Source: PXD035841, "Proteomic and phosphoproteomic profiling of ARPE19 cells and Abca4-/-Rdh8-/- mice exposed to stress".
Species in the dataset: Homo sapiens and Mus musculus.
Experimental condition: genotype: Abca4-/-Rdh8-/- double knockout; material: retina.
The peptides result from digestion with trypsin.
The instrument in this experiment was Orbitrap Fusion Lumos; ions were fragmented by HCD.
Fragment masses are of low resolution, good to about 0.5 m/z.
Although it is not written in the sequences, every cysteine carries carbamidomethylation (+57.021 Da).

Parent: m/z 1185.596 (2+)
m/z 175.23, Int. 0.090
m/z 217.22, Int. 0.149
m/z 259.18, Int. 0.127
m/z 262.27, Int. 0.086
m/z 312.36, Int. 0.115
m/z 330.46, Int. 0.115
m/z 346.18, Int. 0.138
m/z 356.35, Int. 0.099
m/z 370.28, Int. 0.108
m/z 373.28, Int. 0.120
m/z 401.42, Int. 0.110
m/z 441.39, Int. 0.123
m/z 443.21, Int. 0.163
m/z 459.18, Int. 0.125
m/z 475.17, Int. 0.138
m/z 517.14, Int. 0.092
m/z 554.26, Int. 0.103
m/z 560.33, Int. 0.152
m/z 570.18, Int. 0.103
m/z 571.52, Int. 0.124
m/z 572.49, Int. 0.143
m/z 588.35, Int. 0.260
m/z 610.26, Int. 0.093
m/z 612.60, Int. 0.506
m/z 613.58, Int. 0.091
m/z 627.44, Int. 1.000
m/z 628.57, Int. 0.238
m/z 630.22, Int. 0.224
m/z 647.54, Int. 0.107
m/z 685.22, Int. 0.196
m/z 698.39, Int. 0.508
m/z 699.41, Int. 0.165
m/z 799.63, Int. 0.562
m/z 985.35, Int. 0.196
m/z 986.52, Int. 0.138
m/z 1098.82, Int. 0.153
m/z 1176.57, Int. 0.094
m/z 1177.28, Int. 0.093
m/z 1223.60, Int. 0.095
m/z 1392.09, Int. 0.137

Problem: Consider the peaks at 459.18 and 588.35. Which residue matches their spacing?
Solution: With a residue mass of 129.04, glutamate (E) matches the gap of 129.17.

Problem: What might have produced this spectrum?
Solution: LSEEEPSEEELLWTAPELLR
ID confidence: 99%

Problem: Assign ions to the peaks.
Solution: 627.44 is y5, 799.63 is y7, 698.39 is y6, 588.35 is b5, 628.57 is y5 13C, 985.35 is y8, 685.22 is b6, 699.41 is y6 13C, 1098.82 is y9, 560.33 is a5, 986.52 is y8 13C, 459.18 is b4, 441.39 is b4-18, 330.46 is b3, 312.36 is b3-18, 401.42 is y3, 570.18 is b5-18, 1176.57 is parent-18^2, 175.23 is y1

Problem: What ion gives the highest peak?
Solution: The peak at m/z 627.44 comes from y5, that is, the last 5 residues (PELLR), charge 1+.

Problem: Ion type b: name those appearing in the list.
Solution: b3, b4, b5 and b6.

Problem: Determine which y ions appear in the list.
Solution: y1, y3, y5, y6, y7, y8 and y9.